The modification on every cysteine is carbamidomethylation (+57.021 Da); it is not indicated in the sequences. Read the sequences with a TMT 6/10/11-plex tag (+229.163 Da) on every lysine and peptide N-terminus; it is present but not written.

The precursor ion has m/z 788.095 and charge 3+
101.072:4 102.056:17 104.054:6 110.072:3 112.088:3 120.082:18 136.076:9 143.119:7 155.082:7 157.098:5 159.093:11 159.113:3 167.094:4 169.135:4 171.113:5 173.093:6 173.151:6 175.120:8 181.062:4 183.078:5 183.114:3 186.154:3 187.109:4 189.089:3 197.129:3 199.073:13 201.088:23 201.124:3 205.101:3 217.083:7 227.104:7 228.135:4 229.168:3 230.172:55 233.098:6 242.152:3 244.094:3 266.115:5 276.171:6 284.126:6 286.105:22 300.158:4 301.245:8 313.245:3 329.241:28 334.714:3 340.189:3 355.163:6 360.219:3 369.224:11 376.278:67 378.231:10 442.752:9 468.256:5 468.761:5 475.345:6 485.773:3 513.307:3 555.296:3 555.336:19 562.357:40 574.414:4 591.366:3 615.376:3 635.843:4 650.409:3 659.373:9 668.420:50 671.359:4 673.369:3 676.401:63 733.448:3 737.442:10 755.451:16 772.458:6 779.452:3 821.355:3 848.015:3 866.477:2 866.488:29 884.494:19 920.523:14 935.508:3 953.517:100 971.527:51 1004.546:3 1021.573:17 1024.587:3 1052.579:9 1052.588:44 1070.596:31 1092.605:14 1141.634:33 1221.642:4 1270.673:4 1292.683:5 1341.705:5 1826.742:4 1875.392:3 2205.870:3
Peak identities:
376.278: y1
562.357: y2
676.401: y3
920.523: y5
1021.573: y6
1092.605: y7
1221.642: y8
1292.683: y9
329.241: b1
555.336: b3
668.420: b4
755.451: b5
884.494: b6
971.527: b7
1070.596: b8
1141.634: b9
1270.673: b10
1341.705: b11
659.373: y3-NH3
772.458: y4-NH3
1004.546: y6-NH3
650.409: b4-H2O
737.442: b5-H2O
866.477: b6-H2O
953.517: b7-H2O
1052.579: b8-H2O
301.245: a1
143.119: int. VA-CO
155.082: int. AT-H2O
159.113: int. SV-CO
171.113: int. VA
173.093: int. AT
183.078: int. AE-H2O
183.114: int. LS-H2O
187.109: int. SV
189.089: int. SE-CO
199.073: int. SE-H2O
201.088: int. AE
201.124: int. LS
205.101: int. TM-CO
217.083: int. SE
227.104: int. PQ[+0.9840]
228.135: int. LN
233.098: int. TM
300.158: int. VAE
340.189: int. PQ[+0.9840]L
102.056: immonium E
104.054: immonium M
159.093: immonium W
230.172: tag ion
Shortlist:
- VPQ[+0.9840]LSESVAEATMLNWK | high, 95%
Calculated mass: 2361.2656 Da; Explained intensity: 73%; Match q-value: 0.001; Source protein: Dihydrolipoyllysine-residue succinyltransferase component of 2-oxoglutarate dehydrogenase complex (sucB, P52993); Location: 8-24; Species: Cupriavidus necator; Measured neutral mass: 2361.263 Da; Order not fixed by the main ion series: P2-Q3, M13-L14

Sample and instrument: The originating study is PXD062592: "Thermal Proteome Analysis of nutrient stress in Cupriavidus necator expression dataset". Sampled organism(s): Cupriavidus necator H16. enzyme=trypsin. The data come from Q Exactive. The peak lists were processed by MaxQuant, which moves fragments of known charge to their 1+ m/z.